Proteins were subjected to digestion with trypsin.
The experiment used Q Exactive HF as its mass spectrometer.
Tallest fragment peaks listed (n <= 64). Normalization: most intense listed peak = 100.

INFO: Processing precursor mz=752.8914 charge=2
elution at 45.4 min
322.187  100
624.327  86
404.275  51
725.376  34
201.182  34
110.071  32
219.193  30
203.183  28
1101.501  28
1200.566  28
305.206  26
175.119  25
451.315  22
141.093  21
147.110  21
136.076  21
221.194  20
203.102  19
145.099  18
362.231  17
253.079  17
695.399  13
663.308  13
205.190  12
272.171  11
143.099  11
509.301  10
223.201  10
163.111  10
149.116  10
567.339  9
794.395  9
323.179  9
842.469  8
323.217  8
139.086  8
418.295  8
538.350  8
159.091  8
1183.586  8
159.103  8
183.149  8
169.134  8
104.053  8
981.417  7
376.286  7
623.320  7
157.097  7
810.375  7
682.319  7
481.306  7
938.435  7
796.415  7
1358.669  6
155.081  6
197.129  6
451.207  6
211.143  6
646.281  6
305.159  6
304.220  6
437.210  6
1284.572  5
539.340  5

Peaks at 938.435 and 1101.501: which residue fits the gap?
The spacing comes out at 163.066. That corresponds to tyrosine (Y), residue mass 163.063.

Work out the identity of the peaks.
immonium Y (136.08), y1 (175.12), y2-NH3 (305.16), y2 (322.19), a1 (376.29), b1 (404.28), y3 (437.21), a2 (539.34), b2 (567.34), y5-NH3 (646.28), y5 (663.31), b3 (695.40), y6 (810.38), b4 (842.47), y7 (938.44), y8 (1101.50), b7 (1183.59)

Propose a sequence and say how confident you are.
{"(itraq8)-VYQFPEDFR": "confident, 99%"}

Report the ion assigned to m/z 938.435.
The ion at m/z 938.435 is y7, corresponding to the last 7 residues (QFPEDFR), charge 1+.

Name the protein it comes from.
VCBS repeat-containing protein (C7M84_000906, A0A423TV85), residues 310 to 318 (not unique: other genes encoding it, 1).

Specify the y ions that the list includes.
y1, y2, y3, y5, y6, y7 and y8.

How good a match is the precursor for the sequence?
+1.2 ppm, based on a calculated m/z of 752.8905.